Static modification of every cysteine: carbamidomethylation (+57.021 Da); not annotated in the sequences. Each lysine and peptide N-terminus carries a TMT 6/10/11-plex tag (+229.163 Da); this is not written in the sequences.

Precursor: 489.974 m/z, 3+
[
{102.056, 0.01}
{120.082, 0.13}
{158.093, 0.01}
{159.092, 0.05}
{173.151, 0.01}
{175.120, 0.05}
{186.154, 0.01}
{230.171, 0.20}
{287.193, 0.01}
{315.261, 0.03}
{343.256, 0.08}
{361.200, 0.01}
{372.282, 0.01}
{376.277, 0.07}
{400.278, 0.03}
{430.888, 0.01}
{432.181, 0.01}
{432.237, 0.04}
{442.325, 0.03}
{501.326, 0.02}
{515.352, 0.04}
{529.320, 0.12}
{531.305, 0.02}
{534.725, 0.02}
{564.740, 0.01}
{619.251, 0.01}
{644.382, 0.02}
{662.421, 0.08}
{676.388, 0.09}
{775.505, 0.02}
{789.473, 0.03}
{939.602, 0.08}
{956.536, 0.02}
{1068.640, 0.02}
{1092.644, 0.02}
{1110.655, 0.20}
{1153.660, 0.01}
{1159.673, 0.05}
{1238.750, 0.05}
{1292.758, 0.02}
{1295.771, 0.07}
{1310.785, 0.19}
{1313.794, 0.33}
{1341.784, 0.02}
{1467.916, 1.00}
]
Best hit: GIEFLFRK (confident)
PTMs: only the fixed ones; Molecular formula: C65[13C]8H116N14[15N]2O15; Intensity explained: 59%; Bond coverage: 6 of 7; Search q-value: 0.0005; Protein's organism: Cupriavidus necator; Precursor neutral mass: 1466.900 Da
Identified fragments: y1 at 376.277; y5 at 939.602; y6 at 1068.640; b1 at 287.193; b2 at 400.278; b3 at 529.320; b4 at 676.388; b5 at 789.473; b7 at 1092.644; y2-NH3 at 515.352; y3-NH3 at 662.421; y4-NH3 at 775.505; a2 at 372.282; a3 at 501.326; precursor at 1467.916; Imm-E at 102.056; Imm-F at 120.082; cleaved tag at 230.171

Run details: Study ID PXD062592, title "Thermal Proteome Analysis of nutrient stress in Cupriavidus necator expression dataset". Organism of origin: Cupriavidus necator H16. The study examines how Cupriavidus necator H16 responds to nitrogen limitation, which induces PHA bioplastic production. Cells were grown 48 h in minimal gluconate medium with full or limited ammonium. They were compared by expression proteomics and by TMT-labelled thermal proteome profiling of intact cells across a heat gradient. Conditions of this sample: strain: H16; material: cells. The peptides result from digestion with trypsin. The experiment used Q Exactive as its mass spectrometer. Where isotope peaks gave a fragment's charge, it was converted to its singly charged m/z.